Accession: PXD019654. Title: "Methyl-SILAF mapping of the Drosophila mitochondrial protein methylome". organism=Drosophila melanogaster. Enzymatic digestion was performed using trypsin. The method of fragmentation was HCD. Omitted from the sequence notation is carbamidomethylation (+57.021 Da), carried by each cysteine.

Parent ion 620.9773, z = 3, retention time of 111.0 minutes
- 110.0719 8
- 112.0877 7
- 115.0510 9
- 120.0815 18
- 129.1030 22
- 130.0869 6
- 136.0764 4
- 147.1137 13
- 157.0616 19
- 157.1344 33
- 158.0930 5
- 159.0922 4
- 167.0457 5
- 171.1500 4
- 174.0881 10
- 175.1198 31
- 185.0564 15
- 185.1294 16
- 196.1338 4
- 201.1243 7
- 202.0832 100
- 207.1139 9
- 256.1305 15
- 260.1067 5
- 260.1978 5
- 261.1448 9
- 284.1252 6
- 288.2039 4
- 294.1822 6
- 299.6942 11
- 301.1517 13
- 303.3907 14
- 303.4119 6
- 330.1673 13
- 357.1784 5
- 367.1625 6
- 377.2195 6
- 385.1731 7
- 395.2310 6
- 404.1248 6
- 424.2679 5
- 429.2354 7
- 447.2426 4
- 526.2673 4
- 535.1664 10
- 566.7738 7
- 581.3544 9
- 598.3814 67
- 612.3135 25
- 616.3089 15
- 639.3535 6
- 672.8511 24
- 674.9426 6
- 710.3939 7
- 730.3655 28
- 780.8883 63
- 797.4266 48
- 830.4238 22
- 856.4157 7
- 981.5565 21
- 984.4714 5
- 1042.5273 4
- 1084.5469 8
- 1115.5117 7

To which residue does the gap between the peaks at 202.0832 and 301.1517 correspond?
gap=99.0685; residue=valine (V); residue mass=99.0684

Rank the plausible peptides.
SNVTDLVMQCDPLGRR [99%]

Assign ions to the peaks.
y1 (175.1198) | y5 (598.3814) | y5(2+) (299.6942) | y9(2+) (566.7738) | y10(2+) (616.3089) | y11(2+) (672.8511) | y12(2+) (730.3655) | y13(2+) (780.8883) | y14(2+) (830.4238) | b2 (202.0832) | b3 (301.1517) | y1-NH3 (158.0930) | y5-NH3 (581.3544) | y7-NH3 (856.4157) | y8-NH3 (984.4714) | y9-NH3 (1115.5117) | b2-NH3 (185.0564) | b3-NH3 (284.1252) | b4-NH3 (385.1731) | a2 (174.0881) | int VT (201.1243) | int MQ (260.1067) | int TDL (330.1673) | int QCD (404.1248) | int PLGR (424.2679) | int VTDL (429.2354) | int MQCD (535.1664) | imm R-NH3 (112.0877)

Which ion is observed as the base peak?
The identity of the m/z 202.0832 peak is b2: the first 2 residues (SN), charge 1+.